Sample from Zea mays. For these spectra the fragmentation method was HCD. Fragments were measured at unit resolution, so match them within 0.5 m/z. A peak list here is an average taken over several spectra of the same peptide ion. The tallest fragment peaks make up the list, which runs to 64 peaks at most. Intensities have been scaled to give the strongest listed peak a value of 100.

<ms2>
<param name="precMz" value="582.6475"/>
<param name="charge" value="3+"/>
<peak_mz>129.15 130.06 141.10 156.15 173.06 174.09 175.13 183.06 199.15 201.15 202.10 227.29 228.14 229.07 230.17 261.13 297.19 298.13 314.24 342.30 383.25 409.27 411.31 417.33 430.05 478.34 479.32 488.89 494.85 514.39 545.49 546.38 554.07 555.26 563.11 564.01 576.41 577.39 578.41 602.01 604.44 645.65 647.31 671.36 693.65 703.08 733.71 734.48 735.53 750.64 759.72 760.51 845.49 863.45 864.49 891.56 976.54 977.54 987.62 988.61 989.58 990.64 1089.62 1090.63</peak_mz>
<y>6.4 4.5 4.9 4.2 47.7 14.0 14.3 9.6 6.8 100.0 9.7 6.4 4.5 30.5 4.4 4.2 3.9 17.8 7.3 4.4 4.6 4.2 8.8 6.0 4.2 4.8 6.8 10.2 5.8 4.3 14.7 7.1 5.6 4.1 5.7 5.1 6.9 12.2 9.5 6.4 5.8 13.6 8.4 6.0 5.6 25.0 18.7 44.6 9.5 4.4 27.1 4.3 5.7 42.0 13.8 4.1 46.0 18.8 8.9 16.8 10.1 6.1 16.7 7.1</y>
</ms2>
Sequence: DLLDSLLLESTENKR (prob. 99%)
Monoisotopic mass: 1744.9207 Da
Explained intensity: 57%
Backbone bonds with an ion: 11 of 14
Interpreted peaks:
| m/z | ion |
|---|---|
| 175.13 | y1 |
| 417.33 | y3 |
| 647.31 | y5 |
| 734.48 | y6 |
| 863.45 | y7 |
| 976.54 | y8 |
| 488.89 | y8++ |
| 1089.62 | y9 |
| 545.49 | y9++ |
| 602.01 | y10++ |
| 645.65 | y11++ |
| 703.08 | y12++ |
| 759.72 | y13++ |
| 229.07 | b2 |
| 342.30 | b3 |
| 201.15 | a2 |
| 314.24 | a3 |
| 735.53 | y6 13C |
| 864.49 | y7 13C |
| 977.54 | y8 13C |
| 1090.63 | y9 13C |